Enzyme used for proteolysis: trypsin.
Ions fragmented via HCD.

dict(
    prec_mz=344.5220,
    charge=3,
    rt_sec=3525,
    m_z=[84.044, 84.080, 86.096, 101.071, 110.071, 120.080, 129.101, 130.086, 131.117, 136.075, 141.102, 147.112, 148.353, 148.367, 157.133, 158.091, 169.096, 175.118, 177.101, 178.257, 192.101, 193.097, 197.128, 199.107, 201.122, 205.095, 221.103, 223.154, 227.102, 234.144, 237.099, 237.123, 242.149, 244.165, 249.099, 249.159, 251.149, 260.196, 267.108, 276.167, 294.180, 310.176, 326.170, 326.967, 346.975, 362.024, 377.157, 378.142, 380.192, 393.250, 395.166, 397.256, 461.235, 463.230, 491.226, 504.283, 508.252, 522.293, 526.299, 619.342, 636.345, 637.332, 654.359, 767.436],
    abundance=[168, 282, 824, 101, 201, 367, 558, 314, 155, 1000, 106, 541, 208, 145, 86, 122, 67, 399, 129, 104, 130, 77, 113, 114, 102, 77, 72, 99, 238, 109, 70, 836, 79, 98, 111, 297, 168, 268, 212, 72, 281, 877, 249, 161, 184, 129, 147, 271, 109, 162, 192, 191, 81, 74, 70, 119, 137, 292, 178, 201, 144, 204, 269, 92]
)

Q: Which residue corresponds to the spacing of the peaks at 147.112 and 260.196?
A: For a gap of 113.084, the match is leucine or isoleucine (L/I), with residue mass 113.084.

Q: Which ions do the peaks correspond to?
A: {"y1": 147.11, "y2": 260.20, "y3": 397.26, "y4": 526.30, "y5": 654.36, "y6": 767.44, "y1-H2O": 129.10, "y1-NH3": 130.09, "y5-H2O": 636.35, "y5-NH3": 637.33, "a2": 237.12, "int QEH-H2O": 377.16, "int EHI": 380.19, "int QEH": 395.17, "int LQEH": 508.25, "E-H2O immonium": 84.04, "K-NH3 immonium": 84.08, "L/I immonium": 86.10, "Q immonium": 101.07, "H immonium": 110.07, "Y immonium": 136.08}

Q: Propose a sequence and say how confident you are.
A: TYLQEHIK
Certainty: very strong, 99%
Runners-up: none close

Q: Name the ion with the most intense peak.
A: m/z 136.075 = Y immonium; the immonium ion of tyrosine.